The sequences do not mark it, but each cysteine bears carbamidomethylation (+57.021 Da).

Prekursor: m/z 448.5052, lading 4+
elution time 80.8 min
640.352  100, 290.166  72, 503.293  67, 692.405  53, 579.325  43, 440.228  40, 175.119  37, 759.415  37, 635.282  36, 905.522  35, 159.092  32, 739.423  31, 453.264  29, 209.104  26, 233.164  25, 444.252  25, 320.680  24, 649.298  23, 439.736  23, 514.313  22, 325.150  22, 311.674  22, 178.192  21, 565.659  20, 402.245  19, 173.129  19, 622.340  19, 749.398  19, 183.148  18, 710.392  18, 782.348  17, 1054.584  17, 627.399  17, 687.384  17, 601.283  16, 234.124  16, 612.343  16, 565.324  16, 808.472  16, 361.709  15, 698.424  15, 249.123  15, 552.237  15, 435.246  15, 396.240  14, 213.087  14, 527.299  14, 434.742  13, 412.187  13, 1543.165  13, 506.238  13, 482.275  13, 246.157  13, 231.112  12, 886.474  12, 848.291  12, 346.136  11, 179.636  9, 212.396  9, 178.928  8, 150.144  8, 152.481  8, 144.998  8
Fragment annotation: 175.119 is y1, 183.148 is a2, 213.087 is internal PD, 290.166 is b5++, 311.674 is y5-H2O++, 320.680 is y5++, 396.240 is b7++, 402.245 is y3, 434.742 is y7-H2O++, 435.246 is y7-H2O++ isotope, 444.252 is precursor-NH3++++, 453.264 is b8++, 482.275 is internal IRPD, 503.293 is y4, 565.324 is y14+++, 565.659 is y14+++ isotope, 579.325 is b5, 622.340 is y5-H2O, 640.352 is y5, 692.405 is b6, 739.423 is y6, 905.522 is b8
Peptide call: PIRPDIVNFVHTNLR, confident
PTMs: none
Elemental formula: C81H131N25O21
Monoisotopic mass: 1789.9951 Da
Intensity explained: 49%
Cleavages seen: 10 of 14
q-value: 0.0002
Protein's organism: Homo sapiens
Precursor neutral mass: 1789.992 Da
Cleavage: one end was not made by the enzyme
Order taken from the database: I2-D5, N13-L14

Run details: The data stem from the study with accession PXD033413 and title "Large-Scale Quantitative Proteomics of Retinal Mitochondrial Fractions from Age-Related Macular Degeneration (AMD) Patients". Sample organism: Homo sapiens. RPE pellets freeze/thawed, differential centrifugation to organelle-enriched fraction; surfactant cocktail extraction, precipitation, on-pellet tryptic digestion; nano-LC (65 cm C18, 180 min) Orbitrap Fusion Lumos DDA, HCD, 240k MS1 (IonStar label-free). The enzyme used for digestion was trypsin. The peptides were measured on Orbitrap Fusion Lumos.